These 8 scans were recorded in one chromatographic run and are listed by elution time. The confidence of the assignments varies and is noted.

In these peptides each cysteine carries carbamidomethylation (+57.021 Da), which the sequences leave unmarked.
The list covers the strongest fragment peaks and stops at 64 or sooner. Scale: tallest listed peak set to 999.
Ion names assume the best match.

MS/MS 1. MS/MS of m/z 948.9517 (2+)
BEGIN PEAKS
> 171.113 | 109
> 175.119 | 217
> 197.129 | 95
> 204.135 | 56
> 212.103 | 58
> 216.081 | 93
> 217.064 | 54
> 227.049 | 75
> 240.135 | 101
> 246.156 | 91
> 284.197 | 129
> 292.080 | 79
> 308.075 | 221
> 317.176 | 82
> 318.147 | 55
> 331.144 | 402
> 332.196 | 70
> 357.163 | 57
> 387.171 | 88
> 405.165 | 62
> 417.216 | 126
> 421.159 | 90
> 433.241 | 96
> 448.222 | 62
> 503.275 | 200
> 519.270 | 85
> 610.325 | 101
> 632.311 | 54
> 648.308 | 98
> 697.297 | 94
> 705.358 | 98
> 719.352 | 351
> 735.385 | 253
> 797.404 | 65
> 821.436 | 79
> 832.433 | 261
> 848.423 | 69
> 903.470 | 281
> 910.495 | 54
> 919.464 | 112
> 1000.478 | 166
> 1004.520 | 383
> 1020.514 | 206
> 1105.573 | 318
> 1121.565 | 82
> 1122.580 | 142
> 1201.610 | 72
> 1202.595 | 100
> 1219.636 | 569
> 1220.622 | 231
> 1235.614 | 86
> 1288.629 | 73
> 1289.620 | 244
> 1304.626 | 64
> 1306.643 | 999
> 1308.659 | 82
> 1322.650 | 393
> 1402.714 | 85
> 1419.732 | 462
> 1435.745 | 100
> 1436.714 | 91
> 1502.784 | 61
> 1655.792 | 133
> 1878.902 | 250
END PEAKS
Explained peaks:
  175.12 y1
  246.16 y2
  503.28 y4
  632.31 y5
  719.35 y6
  832.43 y7
  903.47 y8
  1004.52 y9
  1105.57 y10
  1306.64 y12
  1419.73 y13
  171.11 b2
  331.14 b3
  1201.61 y11-H2O
  1202.60 y11-NH3
  1288.63 y12-H2O
  1289.62 y12-NH3
  1402.71 y13-NH3
  308.08 internal CM(ox)
  421.16 internal CM(ox)L
Call: AVCM(ox)LSNTTAISEAWAR [very high, 99%]
Chemical formula: C79H129N23O27S2
Bond coverage: 13 of 16
Order not shown by the fragments: A1-V2, S6-N7, A14-W15

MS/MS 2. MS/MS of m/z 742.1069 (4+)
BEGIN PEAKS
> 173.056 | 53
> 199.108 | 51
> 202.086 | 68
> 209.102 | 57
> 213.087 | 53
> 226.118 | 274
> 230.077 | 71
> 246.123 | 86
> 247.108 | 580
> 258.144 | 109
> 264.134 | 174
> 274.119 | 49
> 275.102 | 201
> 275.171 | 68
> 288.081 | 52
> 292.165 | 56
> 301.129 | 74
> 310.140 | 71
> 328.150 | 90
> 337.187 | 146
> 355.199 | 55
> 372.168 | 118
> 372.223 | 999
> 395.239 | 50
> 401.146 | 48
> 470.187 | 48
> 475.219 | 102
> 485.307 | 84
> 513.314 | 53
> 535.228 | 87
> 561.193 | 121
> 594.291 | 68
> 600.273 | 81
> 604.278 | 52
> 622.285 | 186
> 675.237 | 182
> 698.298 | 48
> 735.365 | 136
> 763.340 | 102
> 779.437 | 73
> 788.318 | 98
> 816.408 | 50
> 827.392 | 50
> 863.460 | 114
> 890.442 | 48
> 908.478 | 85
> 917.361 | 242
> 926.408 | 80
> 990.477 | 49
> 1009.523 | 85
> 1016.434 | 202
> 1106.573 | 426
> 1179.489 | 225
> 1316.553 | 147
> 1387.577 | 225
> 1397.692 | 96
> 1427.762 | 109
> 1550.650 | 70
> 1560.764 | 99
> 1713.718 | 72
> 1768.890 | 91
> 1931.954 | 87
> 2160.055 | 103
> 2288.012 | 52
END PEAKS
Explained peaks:
  275.17 y2
  372.22 y3
  485.31 y4
  779.44 y6
  908.48 y7
  1009.52 y8
  1106.57 y9
  816.41 y13++
  1768.89 y14
  1931.95 y15
  2160.06 y17
  258.14 y2-NH3
  355.20 y3-NH3
  274.12 b2-H2O
  275.10 b2-NH3
  561.19 b5-H2O
  675.24 b6-H2O
  788.32 b7-H2O
  917.36 b8-H2O
  1016.43 b9-H2O
  1179.49 b10-H2O
  1316.55 b11-H2O
  1387.58 b12-H2O
  1550.65 b13-H2O
  1713.72 b14-H2O
  264.13 a2
  173.06 internal GD
  199.11 internal PT
  209.10 internal HA
  226.12 internal PQ
  230.08 internal DN
  288.08 internal GDD
  292.17 internal YK
  301.13 internal YH
  535.23 internal YHAY
  622.29 internal PTEFF
  735.37 internal PTEFFI
Call: QYGDDNIEVYHAYYKPTEFFIPQK [high, 90%]
Chemical formula: C140H193N31O41
Bond coverage: 11 of 23
Order not shown by the fragments: Q1-I7, E8-V9, A12-K15, Q23-K24

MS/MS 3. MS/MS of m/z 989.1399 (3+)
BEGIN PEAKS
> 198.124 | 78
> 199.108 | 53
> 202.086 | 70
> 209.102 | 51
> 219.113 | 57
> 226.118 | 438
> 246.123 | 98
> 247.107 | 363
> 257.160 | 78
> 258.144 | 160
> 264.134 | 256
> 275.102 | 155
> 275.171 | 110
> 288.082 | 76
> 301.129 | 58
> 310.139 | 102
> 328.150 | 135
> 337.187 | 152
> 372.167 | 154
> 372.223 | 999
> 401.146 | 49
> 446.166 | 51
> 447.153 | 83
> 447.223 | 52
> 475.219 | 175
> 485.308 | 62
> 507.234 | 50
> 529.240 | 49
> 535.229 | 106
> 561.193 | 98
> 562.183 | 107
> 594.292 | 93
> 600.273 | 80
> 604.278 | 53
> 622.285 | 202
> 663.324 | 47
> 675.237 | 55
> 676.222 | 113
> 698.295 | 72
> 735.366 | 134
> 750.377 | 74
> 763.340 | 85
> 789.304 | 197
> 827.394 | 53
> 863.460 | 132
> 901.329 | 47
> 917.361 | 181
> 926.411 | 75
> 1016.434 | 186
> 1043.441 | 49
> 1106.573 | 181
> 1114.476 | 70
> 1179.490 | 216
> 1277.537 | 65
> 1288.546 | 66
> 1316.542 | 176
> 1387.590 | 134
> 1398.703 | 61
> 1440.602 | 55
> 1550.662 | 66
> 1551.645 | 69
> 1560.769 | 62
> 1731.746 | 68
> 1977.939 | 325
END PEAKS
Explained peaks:
  275.17 y2
  372.22 y3
  485.31 y4
  257.16 y2-H2O
  258.14 y2-NH3
  275.10 b2-NH3
  446.17 b4-H2O
  447.15 b4-NH3
  561.19 b5-H2O
  562.18 b5-NH3
  675.24 b6-H2O
  676.22 b6-NH3
  789.30 b7-NH3
  917.36 b8-H2O
  1016.43 b9-H2O
  1179.49 b10-H2O
  1316.54 b11-H2O
  1387.59 b12-H2O
  1550.66 b13-H2O
  1551.65 b13-NH3
  264.13 a2
  198.12 internal PQ-CO
  199.11 internal PT
  209.10 internal HA
  226.12 internal PQ
  288.08 internal GDD
  301.13 internal YH
  310.14 internal PTE-H2O
  328.15 internal PTE
  372.17 internal YHA
  475.22 internal PTEF
  529.24 internal EVYH
  535.23 internal YHAY
  622.29 internal PTEFF
  735.37 internal PTEFFI
Call: QYGDDNIEVYHAYYKPTEFFIPQK [low, 60%]

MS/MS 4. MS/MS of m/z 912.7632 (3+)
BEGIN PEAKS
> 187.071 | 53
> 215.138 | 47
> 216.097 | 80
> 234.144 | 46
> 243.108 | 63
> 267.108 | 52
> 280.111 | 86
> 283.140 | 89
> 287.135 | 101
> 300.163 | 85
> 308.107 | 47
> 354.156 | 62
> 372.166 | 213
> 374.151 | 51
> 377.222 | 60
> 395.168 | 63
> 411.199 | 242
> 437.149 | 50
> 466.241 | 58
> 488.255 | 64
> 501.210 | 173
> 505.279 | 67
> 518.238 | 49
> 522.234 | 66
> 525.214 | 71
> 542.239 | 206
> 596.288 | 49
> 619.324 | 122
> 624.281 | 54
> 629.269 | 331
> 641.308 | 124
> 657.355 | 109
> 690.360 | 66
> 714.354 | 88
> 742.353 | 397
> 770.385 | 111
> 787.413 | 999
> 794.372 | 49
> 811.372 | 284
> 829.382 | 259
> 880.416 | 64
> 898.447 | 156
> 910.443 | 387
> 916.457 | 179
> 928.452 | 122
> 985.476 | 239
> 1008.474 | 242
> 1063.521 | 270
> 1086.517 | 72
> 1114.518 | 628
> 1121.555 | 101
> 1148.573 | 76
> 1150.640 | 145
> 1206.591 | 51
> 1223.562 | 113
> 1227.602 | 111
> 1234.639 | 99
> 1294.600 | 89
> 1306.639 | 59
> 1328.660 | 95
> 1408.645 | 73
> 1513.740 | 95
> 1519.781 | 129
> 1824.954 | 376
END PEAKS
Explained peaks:
  377.22 y3
  505.28 y4
  619.32 y5
  690.36 y6
  787.41 y7
  916.46 y8
  1063.52 y9
  1223.56 y10
  1294.60 y11
  1408.65 y12
  372.17 b3
  501.21 b4
  629.27 b5
  742.35 b6
  829.38 b7
  928.45 b8
  985.48 b9
  1114.52 b10
  1227.60 b11
  1328.66 b12
  1513.74 b14
  488.26 y4-NH3
  770.39 y7-NH3
  898.45 y8-H2O
  354.16 b3-H2O
  811.37 b7-H2O
  910.44 b8-H2O
  714.35 a6
  1086.52 a10
  187.07 internal GE
  215.14 internal IT
  216.10 internal TN
  243.11 internal NQ
  267.11 internal HE
  280.11 internal CF-CO
  283.14 internal PAN
  287.14 internal TNA
  308.11 internal CF
  374.15 internal NQM
  395.17 internal HEQ
  411.20 internal PANQ
  437.15 internal CFE
  542.24 internal PANQM
  641.31 internal PANQMV
Call: AYHEQLSVGEITNACFEPANQMVK [very high, 99%]
Chemical formula: C118H182N32O39S2
Bond coverage: 19 of 23
Order not shown by the fragments: A1-H3, M22-K24

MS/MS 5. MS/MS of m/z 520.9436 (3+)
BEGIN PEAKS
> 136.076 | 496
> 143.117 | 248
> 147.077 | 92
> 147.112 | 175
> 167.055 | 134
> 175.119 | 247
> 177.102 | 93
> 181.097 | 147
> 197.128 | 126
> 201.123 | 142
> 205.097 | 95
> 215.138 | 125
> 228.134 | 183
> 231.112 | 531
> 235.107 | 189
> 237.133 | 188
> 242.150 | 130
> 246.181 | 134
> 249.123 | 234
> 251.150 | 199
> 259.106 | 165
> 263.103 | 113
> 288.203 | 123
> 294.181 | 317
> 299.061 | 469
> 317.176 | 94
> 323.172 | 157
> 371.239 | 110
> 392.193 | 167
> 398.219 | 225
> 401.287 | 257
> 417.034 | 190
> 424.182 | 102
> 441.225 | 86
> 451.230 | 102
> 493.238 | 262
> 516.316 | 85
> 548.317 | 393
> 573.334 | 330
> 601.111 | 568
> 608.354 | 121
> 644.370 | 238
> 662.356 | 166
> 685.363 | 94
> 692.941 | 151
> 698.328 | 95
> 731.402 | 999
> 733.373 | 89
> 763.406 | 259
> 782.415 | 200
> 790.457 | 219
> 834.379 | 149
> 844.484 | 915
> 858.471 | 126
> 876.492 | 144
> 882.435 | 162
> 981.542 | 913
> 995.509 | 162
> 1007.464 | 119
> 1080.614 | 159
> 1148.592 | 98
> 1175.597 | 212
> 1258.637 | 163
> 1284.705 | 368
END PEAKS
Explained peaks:
  175.12 y1
  288.20 y2
  401.29 y3
  516.32 y4
  573.33 y5
  644.37 y6
  731.40 y7
  844.48 y8
  981.54 y9
  1080.61 y10
  1284.71 y12
  259.11 b2-H2O
  249.12 a2
  441.23 internal GFVH
  451.23 internal FGFV
Call: EFGFVHLSAGDLLR [very high, 99%]
Chemical formula: C72H109N19O20
Bond coverage: 11 of 13
Order not shown by the fragments: E1-F2, G3-F4

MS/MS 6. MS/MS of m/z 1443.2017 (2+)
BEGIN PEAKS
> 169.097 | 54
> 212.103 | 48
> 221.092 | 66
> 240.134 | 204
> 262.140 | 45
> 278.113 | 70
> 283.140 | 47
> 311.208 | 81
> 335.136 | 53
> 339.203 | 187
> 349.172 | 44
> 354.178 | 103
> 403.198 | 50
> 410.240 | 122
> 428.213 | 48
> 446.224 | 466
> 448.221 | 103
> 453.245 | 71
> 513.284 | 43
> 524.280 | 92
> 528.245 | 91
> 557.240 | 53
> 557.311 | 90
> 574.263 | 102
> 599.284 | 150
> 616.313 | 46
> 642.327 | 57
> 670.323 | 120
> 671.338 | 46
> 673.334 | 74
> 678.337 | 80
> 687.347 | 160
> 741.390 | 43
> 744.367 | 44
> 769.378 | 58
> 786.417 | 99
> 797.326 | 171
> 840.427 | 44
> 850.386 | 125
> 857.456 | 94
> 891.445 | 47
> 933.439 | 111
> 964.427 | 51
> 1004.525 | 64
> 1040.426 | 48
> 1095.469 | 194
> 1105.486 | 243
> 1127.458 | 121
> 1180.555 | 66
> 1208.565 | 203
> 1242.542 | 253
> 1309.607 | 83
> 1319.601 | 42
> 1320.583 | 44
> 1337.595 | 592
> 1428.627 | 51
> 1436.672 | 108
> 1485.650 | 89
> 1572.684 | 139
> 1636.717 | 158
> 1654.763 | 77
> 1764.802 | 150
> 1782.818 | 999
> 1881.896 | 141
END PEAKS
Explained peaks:
  262.14 y2
  349.17 y3
  446.22 y4
  933.44 y8
  1105.49 y10
  1242.54 y11
  1428.63 y12
  1485.65 y13
  1572.68 y14
  1782.82 y16
  1881.90 y17
  448.22 b4
  616.31 b6
  687.35 b7
  786.42 b8
  857.46 b9
  1004.53 b10
  428.21 y4-H2O
  1764.80 y16-H2O
  528.25 b5-NH3
  599.28 b6-NH3
  670.32 b7-NH3
  840.43 b9-NH3
  169.10 internal PA
  212.10 internal NP
  221.09 internal GY
  240.13 internal PAA
  278.11 internal YN
  283.14 internal NPA
  335.14 internal GYN
  339.20 internal PAAV
  354.18 internal NPAA
  410.24 internal PAAVA
  557.31 internal PAAVAF
  678.34 internal PISGWH
Call: IGYNPAAVAFVPISGWHGDNMLEPSDK [very high, 99%]
Chemical formula: C131H193N33O39S
Bond coverage: 16 of 26
Order not shown by the fragments: I1-N4, P5-A6, P12-I13, G18-D19, N20-E23, D26-K27

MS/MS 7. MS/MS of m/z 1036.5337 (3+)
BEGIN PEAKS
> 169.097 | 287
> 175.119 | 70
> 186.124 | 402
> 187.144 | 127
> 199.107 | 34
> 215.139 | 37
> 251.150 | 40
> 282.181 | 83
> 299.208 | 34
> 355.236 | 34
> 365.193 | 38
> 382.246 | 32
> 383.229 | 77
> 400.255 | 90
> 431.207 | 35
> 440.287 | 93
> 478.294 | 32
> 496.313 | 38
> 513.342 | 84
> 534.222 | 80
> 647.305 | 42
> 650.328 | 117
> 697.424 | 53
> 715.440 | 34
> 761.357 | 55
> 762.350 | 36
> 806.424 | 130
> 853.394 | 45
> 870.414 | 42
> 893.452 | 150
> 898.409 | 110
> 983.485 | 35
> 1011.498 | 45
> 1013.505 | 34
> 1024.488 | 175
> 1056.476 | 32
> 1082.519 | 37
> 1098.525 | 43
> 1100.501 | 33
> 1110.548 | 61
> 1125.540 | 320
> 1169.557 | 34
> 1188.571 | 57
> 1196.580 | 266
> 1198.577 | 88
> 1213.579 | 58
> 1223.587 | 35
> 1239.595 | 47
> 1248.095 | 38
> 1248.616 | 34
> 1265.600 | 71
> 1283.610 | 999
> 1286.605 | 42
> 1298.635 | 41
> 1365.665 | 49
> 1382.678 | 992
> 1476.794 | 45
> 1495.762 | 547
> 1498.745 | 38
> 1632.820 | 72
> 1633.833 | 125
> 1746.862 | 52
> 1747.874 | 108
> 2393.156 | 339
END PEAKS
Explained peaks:
  175.12 y1
  650.33 y5
  806.42 y7
  893.45 y8
  1024.49 y9
  1125.54 y10
  215.14 b2
  431.21 y3-NH3
  187.14 a2
Call: TLKLSNPTYGDLNH(ox)LVSLTMSGVTTCLR [very low, 35%]; or TLKLSNP(ox)TYGDLNHLVSLTMSGVTTCLR [very low, 15%]
The fragments leave the site open.

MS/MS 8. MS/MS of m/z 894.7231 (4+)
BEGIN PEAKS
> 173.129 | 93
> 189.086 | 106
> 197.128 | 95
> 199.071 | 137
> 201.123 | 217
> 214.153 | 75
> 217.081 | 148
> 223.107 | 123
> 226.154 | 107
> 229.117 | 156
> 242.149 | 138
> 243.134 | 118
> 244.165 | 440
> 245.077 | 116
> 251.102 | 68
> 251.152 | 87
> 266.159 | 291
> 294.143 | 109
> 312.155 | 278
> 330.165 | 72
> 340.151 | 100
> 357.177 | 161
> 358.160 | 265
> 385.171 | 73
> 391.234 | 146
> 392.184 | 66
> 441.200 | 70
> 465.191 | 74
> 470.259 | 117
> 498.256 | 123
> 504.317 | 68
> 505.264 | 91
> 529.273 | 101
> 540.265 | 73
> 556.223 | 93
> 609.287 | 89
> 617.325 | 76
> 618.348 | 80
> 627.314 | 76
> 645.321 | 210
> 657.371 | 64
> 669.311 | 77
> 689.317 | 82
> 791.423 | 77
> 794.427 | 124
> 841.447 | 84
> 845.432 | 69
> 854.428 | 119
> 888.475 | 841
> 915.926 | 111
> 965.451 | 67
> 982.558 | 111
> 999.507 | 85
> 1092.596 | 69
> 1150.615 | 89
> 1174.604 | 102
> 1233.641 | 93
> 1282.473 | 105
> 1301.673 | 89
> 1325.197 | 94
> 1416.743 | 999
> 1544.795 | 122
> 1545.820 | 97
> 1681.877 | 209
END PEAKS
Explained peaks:
  244.17 y2
  391.23 y3
  504.32 y4
  791.42 y7
  888.48 y8
  1416.74 y13
  1681.88 y15
  841.45 y15++
  1092.60 y19++
  217.08 b2
  330.17 b3
  226.15 y2-H2O
  999.51 y9-NH3
  1301.67 y12-H2O
  199.07 b2-H2O
  312.16 b3-H2O
  441.20 b4-H2O
  556.22 b5-H2O
  669.31 b6-H2O
  189.09 a2
  173.13 internal SL-CO
  197.13 internal PV
  201.12 internal SL
  214.15 internal LQ-CO
  223.11 internal SY-CO
  229.12 internal DL
  242.15 internal LQ
  243.13 internal LE
  245.08 internal ED
  251.10 internal SY
  266.16 internal HK
  340.15 internal LED-H2O
  357.18 internal DLQ
  358.16 internal LED
  385.17 internal PGTE
  470.26 internal DLQL
  498.26 internal PGTEL
  505.26 internal DLYL
  529.27 internal PVGFQ
  645.32 internal PGTELF
Call: ESLEDLQLSYVDLYLIHKPVGFQPGTELFPK [high, 90%]
Chemical formula: C168H255N37O49
Bond coverage: 10 of 30
Order not shown by the fragments: E1-S2, E4-D12, L13-I16, H17-K18, P19-Q23, G25-E27, P30-K31

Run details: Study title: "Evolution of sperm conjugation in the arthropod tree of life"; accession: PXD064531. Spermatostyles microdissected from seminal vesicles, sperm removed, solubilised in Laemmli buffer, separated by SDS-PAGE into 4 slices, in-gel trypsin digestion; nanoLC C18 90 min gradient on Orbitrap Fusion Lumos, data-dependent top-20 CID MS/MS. The sample: organism: Cuerna striata; material: spermatostyles (pooled from several males); extract: SDS-PAGE gel slice, in-gel tryptic digest; fraction: gel slice 3. Protease for the digest: trypsin. Source instrument: Orbitrap Fusion Lumos.